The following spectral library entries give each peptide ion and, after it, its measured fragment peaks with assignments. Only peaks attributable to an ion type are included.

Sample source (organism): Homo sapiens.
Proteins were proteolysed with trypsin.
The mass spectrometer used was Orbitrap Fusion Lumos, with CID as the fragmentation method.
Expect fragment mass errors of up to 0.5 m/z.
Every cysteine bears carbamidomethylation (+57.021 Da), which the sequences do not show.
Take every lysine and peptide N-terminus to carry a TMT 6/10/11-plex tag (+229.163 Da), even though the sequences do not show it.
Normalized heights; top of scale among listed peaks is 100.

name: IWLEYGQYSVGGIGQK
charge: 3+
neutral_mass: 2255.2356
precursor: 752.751
mass: [376.27, 504.35, 505.40, 544.36, 561.39, 562.42, 569.36, 642.09, 674.39, 676.38, 726.09, 731.57, 732.50, 735.04, 746.93, 771.50, 772.55, 788.52, 789.45, 792.15, 848.69, 877.20, 887.56, 940.96, 974.60, 1119.60, 1282.60, 1283.59]
intensity: [10, 17, 3, 5, 47, 12, 4, 16, 8, 9, 51, 10, 5, 9, 100, 8, 4, 24, 8, 40, 59, 14, 3, 4, 3, 6, 6, 6]
ion: ["y1", "y2", "y2 iso1", "y3-NH3", "y3", "y3 iso1", "y9++", "b8++", "y4", "b9-H2O++", "b10-H2O++", "y5", "y5 iso1", "b10++", "precursor-H2O+++", "b4", "b4 iso1", "y6", "y6 iso1", "b12++", "b13++", "b14++", "y7", "b15++", "y8", "b7", "b8", "b8 iso1"]
Confidence: very strong